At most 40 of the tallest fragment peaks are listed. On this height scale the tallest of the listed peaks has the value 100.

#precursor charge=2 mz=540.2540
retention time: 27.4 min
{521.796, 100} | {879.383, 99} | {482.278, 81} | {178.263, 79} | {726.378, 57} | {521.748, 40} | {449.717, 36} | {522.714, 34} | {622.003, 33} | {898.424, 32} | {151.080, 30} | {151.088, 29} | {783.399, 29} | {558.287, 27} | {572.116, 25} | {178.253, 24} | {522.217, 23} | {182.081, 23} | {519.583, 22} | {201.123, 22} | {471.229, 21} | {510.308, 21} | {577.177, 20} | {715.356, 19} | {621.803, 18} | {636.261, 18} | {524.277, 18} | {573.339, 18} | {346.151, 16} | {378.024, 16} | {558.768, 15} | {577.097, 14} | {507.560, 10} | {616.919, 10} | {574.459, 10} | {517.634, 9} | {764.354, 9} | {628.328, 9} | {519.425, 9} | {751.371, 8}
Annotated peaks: y1 +Y = 182.081, y5 = 522.217, y6 +N = 636.261, y7 +K = 764.354, y8 +D = 879.383, b2 +VT = 201.123, b5 +DKN = 558.287, b7 +PA = 726.378, b8 +G = 783.399, b9 +D = 898.424, b9++ = 449.717
Proposed sequence: VTDKNPAGDY (almost certain)
Mods: none
Error: +0.3 ppm
Bonds covered: 7 of 9
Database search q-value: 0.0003
Species: Homo sapiens
Measured neutral mass: 1078.493 Da

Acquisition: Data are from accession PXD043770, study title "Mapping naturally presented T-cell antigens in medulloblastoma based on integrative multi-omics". Origin (species): Homo sapiens. Sample conditions: material: brain tumor tissue; clinical group: medulloblastoma; extract: HLA class I immunoprecipitation (W6/32). Protease treatment was omitted before the peptides were measured. Acquisition details: instrument Orbitrap Fusion Lumos, fragmentation CID.